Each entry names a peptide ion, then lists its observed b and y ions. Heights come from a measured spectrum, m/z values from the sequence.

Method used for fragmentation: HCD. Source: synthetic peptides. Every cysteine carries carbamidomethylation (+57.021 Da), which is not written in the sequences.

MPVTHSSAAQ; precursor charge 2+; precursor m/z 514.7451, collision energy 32
147.076 (1000) (y1)
218.114 (288) (y2)
229.101 (55) (b2)
289.151 (16) (y3)
327.157 (13) (b6^2)
328.169 (65) (b3)
370.673 (49) (b7^2)
376.183 (80) (y4)
406.192 (54) (b8^2)
429.217 (26) (b4)
441.711 (12) (b9^2)
449.225 (162) (y9^2)
463.215 (16) (y5)
566.276 (70) (b5)
600.274 (65) (y6)
653.308 (52) (b6)
701.321 (114) (y7)
740.340 (51) (b7)
800.390 (109) (y8)
811.377 (186) (b8)
882.414 (219) (b9)
897.442 (330) (y9)

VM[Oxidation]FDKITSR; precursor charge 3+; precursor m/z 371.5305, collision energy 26
175.119 (52) (y1)
182.103 (14) (y3^2)
238.645 (40) (y4^2)
247.111 (144) (b2)
262.151 (98) (y2)
302.692 (112) (y5^2)
360.206 (89) (y6^2)
363.199 (657) (y3)
375.696 (11) (b6^2)
394.180 (21) (b3)
426.220 (5) (b7^2)
433.740 (532) (y7^2)
476.283 (313) (y4)
507.258 (1000) (y8^2)
509.206 (61) (b4)
604.378 (125) (y5)
637.301 (32) (b5)
719.405 (135) (y6)
750.385 (6) (b6)
866.473 (22) (y7)

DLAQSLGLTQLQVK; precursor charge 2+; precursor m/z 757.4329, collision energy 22
147.113 (149) (y1)
229.118 (207) (b2)
246.181 (149) (y2)
300.155 (185) (b3)
374.240 (181) (y3)
428.214 (197) (b4)
487.324 (128) (y4)
515.246 (194) (b5)
607.859 (215) (y11^2)
615.382 (113) (y5)
628.330 (275) (b6)
643.377 (309) (y12^2)
685.352 (108) (b7)
716.430 (377) (y6)
798.436 (149) (b8)
829.514 (123) (y7)
886.536 (1000) (y8)
899.483 (52) (b9)
999.620 (238) (y9)
1086.652 (456) (y10)
1140.626 (89) (b11)
1214.710 (128) (y11)
1367.753 (87) (b13)

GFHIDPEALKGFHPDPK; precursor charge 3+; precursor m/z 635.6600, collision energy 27
147.113 (62) (y1)
205.097 (6) (b2)
244.166 (1000) (y2)
342.156 (229) (b3)
434.203 (15) (b8^2)
455.240 (92) (b4)
456.245 (73) (y4)
463.248 (16) (y8^2)
555.309 (30) (y10^2)
570.267 (217) (b5)
583.304 (16) (b11^2)
593.304 (25) (y5)
668.356 (171) (y12^2)
725.367 (106) (b13^2)
725.870 (175) (y13^2)
740.373 (19) (y6)
773.894 (11) (b14^2)
782.412 (112) (y14^2)
796.362 (30) (b7)
797.394 (106) (y7)
831.407 (954) (b15^2)
850.941 (42) (y15^2)
867.400 (55) (b8)
925.489 (40) (y8)
980.484 (66) (b9)
1038.573 (7) (y9)
1108.579 (24) (b10)
1109.610 (19) (y10)

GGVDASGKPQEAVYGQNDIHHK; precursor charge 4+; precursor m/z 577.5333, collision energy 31
115.050 (72) (b2)
147.113 (163) (y1)
214.119 (450) (b3)
267.661 (52) (y4^2)
284.172 (329) (y2)
325.174 (20) (y5^2)
329.146 (307) (b4)
382.196 (37) (y6^2)
385.196 (74) (b9^2)
400.183 (117) (b5)
421.231 (253) (y3)
446.225 (58) (y7^2)
474.736 (318) (y8^2)
487.215 (41) (b6)
534.315 (133) (y4)
545.934 (148) (y14^3)
556.268 (601) (y9^2)
588.632 (57) (y15^3)
605.802 (105) (y10^2)
607.639 (229) (y16^3)
636.650 (601) (y17^3)
641.320 (97) (y11^2)
649.342 (121) (y5)
660.329 (597) (y18^3)
672.331 (26) (b8)
698.672 (1000) (y19^3)
705.842 (46) (y12^2)
731.694 (26) (y20^3)
763.385 (247) (y6)
769.384 (161) (b9)
769.871 (48) (y13^2)
818.397 (872) (y14^2)
882.445 (40) (y15^2)
891.443 (109) (y7)
910.956 (65) (y16^2)
948.465 (556) (y8)
954.472 (115) (y17^2)
1111.528 (415) (y9)
1210.596 (68) (y10)